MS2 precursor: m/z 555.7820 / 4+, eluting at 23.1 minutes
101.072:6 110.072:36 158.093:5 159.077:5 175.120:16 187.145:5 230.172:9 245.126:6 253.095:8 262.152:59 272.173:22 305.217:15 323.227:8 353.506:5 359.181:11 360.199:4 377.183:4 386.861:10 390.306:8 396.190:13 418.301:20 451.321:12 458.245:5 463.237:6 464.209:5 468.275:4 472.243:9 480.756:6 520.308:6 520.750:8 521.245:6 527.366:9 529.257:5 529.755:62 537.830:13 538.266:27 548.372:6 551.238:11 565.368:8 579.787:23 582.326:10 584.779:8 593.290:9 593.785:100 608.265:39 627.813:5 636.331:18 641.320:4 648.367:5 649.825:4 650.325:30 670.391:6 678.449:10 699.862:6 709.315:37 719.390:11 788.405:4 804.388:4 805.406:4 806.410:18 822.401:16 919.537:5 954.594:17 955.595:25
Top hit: [TMTpro]-YNHSHDQLVLTGSSDSR (99%)
PTMs: a TMTpro tag on the N-terminus
Chemical formula: C87[13C]7H147N27[15N]2O33
Theoretical neutral mass: 2219.0892 Da
Precursor error: +4.4 ppm
Source protein: EARP and GARP complex-interacting protein 1 (Eipr1, Q8K0G5)
Location: 280-296
Organism: Mus musculus
Observed mass: 2219.099 Da
Assigned peaks: 593.785 = b7²⁺, 529.755 = b6²⁺, 262.152 = y2, 608.265 = y6, 709.315 = y7, 110.072 = H immonium, 650.325 = b8²⁺, 806.410 = b4, 822.401 = y8, 175.120 = y1, 305.217 = cleaved tag, 396.190 = b7³⁺, 551.238 = y5, 719.390 = b3, 582.326 = b2, 472.243 = b5²⁺, 520.750 = b6-H2O²⁺, 584.779 = b7-H2O²⁺, 253.095 = int(HD), 699.862 = b9²⁺, 463.237 = b5-H2O²⁺, 101.072 = Q immonium, 521.245 = b6-NH3²⁺, 245.126 = y2-NH3, 159.077 = int(TG), 464.209 = y4, 158.093 = y1-NH3, 353.506 = b6³⁺, 377.183 = y3, 788.405 = b4-H2O, 468.275 = b1, 360.199 = b3²⁺, 641.320 = b8-H2O²⁺, 804.388 = y8-H2O

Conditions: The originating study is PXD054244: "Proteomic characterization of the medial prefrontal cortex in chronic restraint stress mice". Organism: Mus musculus. Recorded for this sample: material: medial prefrontal cortex. Digest: trypsin. Tandem mass spectra were obtained on Orbitrap Fusion Lumos.